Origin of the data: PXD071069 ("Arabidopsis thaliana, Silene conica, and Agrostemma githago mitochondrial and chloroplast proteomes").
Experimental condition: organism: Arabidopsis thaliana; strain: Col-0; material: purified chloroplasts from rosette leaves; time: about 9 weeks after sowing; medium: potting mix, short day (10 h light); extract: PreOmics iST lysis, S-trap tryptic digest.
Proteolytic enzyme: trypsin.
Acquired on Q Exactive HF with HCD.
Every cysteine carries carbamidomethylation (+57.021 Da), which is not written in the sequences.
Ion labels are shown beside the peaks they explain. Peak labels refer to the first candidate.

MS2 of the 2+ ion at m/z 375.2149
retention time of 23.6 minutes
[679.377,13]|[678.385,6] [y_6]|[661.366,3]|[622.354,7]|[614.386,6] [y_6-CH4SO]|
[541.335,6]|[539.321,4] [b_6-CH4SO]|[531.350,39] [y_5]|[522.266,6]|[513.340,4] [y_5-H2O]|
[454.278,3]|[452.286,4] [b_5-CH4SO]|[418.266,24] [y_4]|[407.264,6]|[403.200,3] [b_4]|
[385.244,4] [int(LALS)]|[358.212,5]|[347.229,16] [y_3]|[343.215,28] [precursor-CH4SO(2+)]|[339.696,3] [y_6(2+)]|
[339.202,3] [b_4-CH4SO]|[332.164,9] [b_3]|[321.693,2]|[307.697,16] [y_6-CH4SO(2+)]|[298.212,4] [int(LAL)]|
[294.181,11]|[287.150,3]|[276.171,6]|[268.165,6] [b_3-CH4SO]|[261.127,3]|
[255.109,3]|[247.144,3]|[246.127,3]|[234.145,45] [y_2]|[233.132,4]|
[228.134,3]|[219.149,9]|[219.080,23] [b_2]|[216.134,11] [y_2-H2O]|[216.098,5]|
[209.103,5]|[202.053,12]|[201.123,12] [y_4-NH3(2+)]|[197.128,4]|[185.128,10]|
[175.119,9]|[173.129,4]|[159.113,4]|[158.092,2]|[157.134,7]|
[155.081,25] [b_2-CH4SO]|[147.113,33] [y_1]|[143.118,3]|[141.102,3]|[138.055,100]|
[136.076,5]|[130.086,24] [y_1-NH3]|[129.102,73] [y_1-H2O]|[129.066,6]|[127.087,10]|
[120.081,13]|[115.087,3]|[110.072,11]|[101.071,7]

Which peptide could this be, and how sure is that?
AM[Oxidation]LALSK [very high]

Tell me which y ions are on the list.
y1, y2, y3, y4, y5 and y6.